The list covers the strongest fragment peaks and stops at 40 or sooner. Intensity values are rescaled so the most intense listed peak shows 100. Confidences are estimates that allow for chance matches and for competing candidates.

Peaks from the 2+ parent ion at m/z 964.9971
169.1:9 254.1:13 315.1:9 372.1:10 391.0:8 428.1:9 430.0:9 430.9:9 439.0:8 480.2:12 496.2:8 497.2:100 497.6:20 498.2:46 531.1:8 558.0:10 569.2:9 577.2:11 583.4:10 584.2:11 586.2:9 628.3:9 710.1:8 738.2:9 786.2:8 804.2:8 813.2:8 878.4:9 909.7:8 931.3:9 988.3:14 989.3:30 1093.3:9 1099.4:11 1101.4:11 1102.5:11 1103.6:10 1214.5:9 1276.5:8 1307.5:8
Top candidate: LSAWQELIAASFDPPQR, probability 90%
PTMs: none; Share of listed intensity explained: 33%; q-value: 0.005; Protein: OpcA protein (Tery_4316, Q10WR3); Taxon: Trichodesmium erythraeum; Observed mass: 1927.980 Da; Residues the ladder does not order: L1-Q5, A9-D13, P14-R17
Annotated peaks:
- 497.2: y4
- 988.3: y9
- 1101.4: y10
- 1214.5: y11
- 586.2: b5
- 480.2: y4-NH3
- 254.1: b3-H2O
- 569.2: b5-NH3

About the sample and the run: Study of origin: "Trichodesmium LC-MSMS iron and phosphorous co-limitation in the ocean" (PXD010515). The origin of the sample is Trichodesmium erythraeum IMS101. Recorded for this sample: strain: IMS101. Protein digestion was performed with trypsin. Instrument for these spectra: Orbitrap Fusion. Fragment masses are of low resolution, good to about 0.5 m/z.